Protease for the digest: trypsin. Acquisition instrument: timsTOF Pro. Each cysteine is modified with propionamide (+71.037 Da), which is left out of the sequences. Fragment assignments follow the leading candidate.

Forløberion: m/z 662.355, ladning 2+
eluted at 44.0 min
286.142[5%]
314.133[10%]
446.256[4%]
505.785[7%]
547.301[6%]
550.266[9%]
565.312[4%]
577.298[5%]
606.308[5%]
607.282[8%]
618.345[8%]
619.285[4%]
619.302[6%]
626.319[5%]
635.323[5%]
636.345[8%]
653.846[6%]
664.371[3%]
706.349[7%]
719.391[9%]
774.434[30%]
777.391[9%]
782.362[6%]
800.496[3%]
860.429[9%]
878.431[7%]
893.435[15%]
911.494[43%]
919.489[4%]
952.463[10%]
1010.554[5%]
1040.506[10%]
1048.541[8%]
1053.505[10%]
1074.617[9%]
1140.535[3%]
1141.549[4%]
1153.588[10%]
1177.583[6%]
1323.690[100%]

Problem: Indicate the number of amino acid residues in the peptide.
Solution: 11 residues long.

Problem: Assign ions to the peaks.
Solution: 606.308 [y5+]; 719.391 [y6+]; 893.435 [y7+]; 1040.506 [y8+]; 1153.588 [y9+]; 577.298 [y9++]; 1177.583 [b10+]; 1323.690 [parent+]

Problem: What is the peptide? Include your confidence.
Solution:
1. AVLFCLSEDKK	very high

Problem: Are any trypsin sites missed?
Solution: No cut occurred after K10, so the count is 1.